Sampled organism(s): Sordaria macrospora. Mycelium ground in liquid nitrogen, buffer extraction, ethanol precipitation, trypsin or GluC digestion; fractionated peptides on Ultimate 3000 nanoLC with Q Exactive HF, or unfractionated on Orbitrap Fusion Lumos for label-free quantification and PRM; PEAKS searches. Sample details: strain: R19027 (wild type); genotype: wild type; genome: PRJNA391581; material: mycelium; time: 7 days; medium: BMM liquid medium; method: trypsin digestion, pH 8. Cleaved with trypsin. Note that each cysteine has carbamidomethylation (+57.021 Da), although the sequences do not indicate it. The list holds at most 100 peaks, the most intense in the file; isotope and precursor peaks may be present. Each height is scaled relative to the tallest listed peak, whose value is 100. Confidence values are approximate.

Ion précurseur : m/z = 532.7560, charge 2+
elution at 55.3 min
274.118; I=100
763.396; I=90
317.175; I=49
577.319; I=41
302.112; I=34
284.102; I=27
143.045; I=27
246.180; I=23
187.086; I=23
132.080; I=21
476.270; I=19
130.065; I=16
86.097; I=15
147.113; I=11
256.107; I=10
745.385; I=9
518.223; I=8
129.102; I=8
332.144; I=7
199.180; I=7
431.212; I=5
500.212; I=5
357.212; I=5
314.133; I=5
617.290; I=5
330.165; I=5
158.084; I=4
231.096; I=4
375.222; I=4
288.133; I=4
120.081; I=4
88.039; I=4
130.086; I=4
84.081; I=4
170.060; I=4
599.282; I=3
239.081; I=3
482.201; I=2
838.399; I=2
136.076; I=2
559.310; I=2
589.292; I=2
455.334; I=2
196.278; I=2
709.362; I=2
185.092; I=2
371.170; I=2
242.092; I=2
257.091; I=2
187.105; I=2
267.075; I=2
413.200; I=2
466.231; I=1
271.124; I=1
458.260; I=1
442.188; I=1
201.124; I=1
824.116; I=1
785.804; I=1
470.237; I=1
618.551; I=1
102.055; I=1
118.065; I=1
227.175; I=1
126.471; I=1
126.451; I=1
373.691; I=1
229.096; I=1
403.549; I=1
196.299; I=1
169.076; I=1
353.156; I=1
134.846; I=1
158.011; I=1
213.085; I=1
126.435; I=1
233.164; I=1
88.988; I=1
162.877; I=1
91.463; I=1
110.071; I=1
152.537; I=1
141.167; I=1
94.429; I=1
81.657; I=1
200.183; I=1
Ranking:
1) DWWTTEVK [99%]
Intensity explained: 63%
From protein: Protein kinase domain-containing protein (SMACR_02970, A0A8S9A330)
Protein positions: 568-575
Species: Sordaria macrospora
Neutral mass: 1063.497 Da
Order not shown by the fragments: D1-W2
Ions assigned: 274.118: a2, 763.396: y6, 577.319: y5, 302.112: b2, 284.102: b2-H2O, 246.180: y2, 476.270: y4, 147.113: y1, 745.385: y6-H2O, 518.223: internal WTTE, 129.102: y1-H2O, 332.144: internal TTE, 431.212: internal TTEV, 357.212: y3-H2O, 314.133: internal TTE-H2O, 330.165: internal TEV, 231.096: internal TE, 375.222: y3, 288.133: internal WT, 88.039: a1, 130.086: y1-NH3, 84.081: Imm-K-NH3, 559.310: y5-H2O, 466.231: y7-H2O^2, 458.260: y4-H2O, 102.055: Imm-E, 373.691: y6-NH3^2, 213.085: internal TE-H2O